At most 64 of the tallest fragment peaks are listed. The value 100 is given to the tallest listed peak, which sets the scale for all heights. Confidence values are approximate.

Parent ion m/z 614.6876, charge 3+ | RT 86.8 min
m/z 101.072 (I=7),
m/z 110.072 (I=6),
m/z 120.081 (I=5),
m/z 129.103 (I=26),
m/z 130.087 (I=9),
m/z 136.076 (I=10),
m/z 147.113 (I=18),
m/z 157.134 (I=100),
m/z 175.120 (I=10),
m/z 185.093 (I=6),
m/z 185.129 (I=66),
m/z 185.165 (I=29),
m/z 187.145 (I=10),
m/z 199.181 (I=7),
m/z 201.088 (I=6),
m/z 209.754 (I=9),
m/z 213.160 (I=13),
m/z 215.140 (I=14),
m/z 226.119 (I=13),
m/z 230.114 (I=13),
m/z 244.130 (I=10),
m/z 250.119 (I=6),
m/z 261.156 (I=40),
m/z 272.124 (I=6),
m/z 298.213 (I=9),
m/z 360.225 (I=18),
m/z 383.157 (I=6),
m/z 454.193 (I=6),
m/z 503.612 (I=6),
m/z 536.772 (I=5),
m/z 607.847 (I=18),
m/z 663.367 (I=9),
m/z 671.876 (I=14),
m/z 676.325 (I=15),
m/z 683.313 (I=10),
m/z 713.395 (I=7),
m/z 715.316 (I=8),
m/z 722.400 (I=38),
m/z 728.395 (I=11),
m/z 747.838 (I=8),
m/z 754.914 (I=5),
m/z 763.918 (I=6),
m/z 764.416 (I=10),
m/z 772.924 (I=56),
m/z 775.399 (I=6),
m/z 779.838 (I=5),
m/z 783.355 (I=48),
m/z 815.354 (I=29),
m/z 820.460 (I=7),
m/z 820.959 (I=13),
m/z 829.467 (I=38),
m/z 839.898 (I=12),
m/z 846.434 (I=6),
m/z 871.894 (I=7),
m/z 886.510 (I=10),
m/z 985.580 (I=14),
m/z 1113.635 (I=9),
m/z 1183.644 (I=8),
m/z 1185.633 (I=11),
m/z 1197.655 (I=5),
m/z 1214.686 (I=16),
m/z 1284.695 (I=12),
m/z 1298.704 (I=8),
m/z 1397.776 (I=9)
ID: ALLTTQTQVQREIVNK [99%]
Chemical formula: C79H140N24O26
Precursor mass error: +2.1 ppm
Source protein: Cysteine-rich secretory protein 3 (CRISP3, P54108)
Protein positions: 30-45
Species: Homo sapiens
Order taken from the database: A1-L2, Q10-I13
Matched peaks:
Imm-Q: 101.072
y1-H2O: 129.103
y1-NH3: 130.087
y1: 147.113
a2: 157.134
b2: 185.129
int IV-CO: 185.165
int LT-CO: 187.145
int IV: 213.160
int LT: 215.140
int TQ: 230.114
y2-NH3: 244.130
y2: 261.156
b3: 298.213
y3: 360.225
y10++: 607.847
y11-NH3++: 663.367
y11++: 671.876
y12-H2O++: 713.395
y12++: 722.400
y13-H2O++: 763.918
y13-NH3++: 764.416
y13++: 772.924
y14-H2O++: 820.460
y14-NH3++: 820.959
y14++: 829.467
y7: 886.510
y8: 985.580
y9: 1113.635
y10-NH3: 1197.655
y10: 1214.686

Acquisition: The material is from Homo sapiens. Sample conditions: material: stimulated saliva; extract: LysC and trypsin digest; method: nano-LC C18 reversed phase, Q Exactive HF, top12 DDA HCD. Fragmentation type: HCD.